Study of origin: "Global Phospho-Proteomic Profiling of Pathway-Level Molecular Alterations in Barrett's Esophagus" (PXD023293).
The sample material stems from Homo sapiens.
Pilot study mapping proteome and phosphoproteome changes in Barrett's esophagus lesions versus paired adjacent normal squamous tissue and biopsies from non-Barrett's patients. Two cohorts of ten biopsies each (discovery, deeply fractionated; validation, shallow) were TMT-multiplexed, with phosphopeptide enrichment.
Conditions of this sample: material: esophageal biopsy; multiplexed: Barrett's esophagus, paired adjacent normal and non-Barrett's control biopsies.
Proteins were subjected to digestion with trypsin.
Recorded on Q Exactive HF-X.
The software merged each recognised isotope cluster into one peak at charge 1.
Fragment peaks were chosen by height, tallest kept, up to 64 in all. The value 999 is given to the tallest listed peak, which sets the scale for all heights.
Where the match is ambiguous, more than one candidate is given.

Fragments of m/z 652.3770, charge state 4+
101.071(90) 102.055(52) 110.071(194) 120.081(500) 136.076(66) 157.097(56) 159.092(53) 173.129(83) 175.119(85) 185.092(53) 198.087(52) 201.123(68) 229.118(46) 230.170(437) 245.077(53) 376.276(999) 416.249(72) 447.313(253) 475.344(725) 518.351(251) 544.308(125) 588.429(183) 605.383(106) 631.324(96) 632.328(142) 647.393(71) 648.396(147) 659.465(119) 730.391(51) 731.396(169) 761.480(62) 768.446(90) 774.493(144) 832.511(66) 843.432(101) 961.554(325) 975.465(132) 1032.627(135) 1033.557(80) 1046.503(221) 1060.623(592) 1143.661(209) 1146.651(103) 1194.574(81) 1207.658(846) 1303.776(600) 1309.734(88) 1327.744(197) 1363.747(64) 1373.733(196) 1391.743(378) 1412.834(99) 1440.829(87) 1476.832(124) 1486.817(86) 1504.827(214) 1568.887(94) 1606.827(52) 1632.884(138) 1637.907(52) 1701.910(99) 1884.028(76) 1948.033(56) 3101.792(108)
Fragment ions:
  376.28 y1 +K(tmt)
  475.34 y2 +V
  588.43 y3 +L
  659.47 y4 +A
  774.49 y5 +D
  832.51 b3 +(tmt)-MNK(tmt)
  961.55 b4 +E
  1060.62 b5 +V
  1207.66 b6 +M(ox)
  1391.74 b8 +PS
  1504.83 b9 +I
  1632.88 b10 +Q
  1948.03 b13 +SLD
  1143.66 b6-CH4SO
  1327.74 b8-CH4SO
  1373.73 b8-H2O
  1440.83 b9-CH4SO
  1486.82 b9-H2O
  1568.89 b10-CH4SO
  1701.91 b11-H2O
  1884.03 b13-CH4SO
  1032.63 a5
  1363.75 a8
  1476.83 a9
  157.10 int. PS-CO
  173.13 int. SI-CO
  185.09 int. PS
  201.12 int. SI
  229.12 int. EV
  101.07 imm(Q)
  102.06 imm(E)
  230.17 tag ion
Likeliest peptide: (tmt)-MNK(tmt)EVM(ox)PSIQSLDALVK(tmt)
Confidence in the match: almost certain
Modifications: a TMT 6/10/11-plex tag on the N-terminus, a TMT 6/10/11-plex tag on K3, oxidation on M6 and a TMT 6/10/11-plex tag on K17
Molecular formula: C106[13C]12H203N24[15N]3O33S2
Calculated mass: 2605.4792 Da
Error: -0.1 ppm
Bond coverage: 12 of 16
Residues the ladder does not order: M1-K3, P7-S8, S11-L12